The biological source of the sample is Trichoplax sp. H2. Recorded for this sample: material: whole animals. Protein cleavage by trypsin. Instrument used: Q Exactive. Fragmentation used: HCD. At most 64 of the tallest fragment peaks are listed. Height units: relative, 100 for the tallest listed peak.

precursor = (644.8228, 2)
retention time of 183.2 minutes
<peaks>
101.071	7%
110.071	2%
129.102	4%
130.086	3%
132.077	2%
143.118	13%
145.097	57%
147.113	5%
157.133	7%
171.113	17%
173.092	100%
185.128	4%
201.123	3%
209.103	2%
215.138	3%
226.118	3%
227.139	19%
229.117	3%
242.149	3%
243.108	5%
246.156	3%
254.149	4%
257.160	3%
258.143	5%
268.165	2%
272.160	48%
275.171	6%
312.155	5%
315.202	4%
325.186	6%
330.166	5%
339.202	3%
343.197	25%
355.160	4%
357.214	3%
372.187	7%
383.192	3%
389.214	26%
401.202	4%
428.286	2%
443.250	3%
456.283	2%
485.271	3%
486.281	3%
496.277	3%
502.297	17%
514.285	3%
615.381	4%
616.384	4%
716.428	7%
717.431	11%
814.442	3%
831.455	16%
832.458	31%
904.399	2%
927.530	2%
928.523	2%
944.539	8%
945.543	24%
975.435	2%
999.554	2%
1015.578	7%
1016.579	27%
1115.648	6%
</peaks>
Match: LSIAELDDADAR (probable)
PTMs: none | Molecular formula: C53H89N15O22 | Calculated monoisotopic mass: 1287.6307 Da | Matched intensity: 2% | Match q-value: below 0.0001 | Residues the ladder does not order: L1-S2, L6-D10, A11-R12
Fragment annotation: 514.285 b5, 246.156 y2, 201.123 b2, 496.277 b5-H2O, 975.435 y9, 904.399 y8